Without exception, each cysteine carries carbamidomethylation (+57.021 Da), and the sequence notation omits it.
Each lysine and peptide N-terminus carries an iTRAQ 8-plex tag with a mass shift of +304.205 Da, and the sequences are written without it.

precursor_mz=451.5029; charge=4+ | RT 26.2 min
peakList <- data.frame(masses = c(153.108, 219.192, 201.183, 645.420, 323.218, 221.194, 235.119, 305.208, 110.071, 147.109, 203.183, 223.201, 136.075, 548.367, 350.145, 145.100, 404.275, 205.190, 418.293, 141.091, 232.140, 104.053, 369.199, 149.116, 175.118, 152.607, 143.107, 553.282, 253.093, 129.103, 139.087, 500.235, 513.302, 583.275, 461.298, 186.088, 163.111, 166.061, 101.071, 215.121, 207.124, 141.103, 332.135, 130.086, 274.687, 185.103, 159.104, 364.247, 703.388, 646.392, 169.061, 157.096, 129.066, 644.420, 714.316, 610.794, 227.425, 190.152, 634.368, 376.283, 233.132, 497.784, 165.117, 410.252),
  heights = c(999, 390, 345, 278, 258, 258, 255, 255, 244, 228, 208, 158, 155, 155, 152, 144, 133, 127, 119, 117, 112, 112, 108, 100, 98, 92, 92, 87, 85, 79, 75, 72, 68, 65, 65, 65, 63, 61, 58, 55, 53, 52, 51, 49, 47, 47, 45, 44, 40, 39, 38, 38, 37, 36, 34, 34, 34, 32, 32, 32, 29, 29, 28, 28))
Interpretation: VGQGYPHDPPK 0.95
Modified residues: only the fixed ones
Chemical formula: C68[13C]14H127N21[15N]2O22
Neutral mass: 1801.982 Da
Residues the ladder does not order: Q3-G4, P6-D8, P10-K11
Annotation:
ion	m/z
imm. Q	101.071
imm. H	110.071
imm. Y	136.075
y2++	274.687
whole tag	305.208
y3++	323.218
a1	376.283
b1	404.275
b2	461.298
y6++	497.784
y2	548.367
y3	645.420
b4	646.392

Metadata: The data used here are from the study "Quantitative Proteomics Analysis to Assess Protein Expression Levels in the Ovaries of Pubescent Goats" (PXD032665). This sample is of Capra hircus origin. Cleaved with trypsin. The spectra were recorded on Q Exactive HF.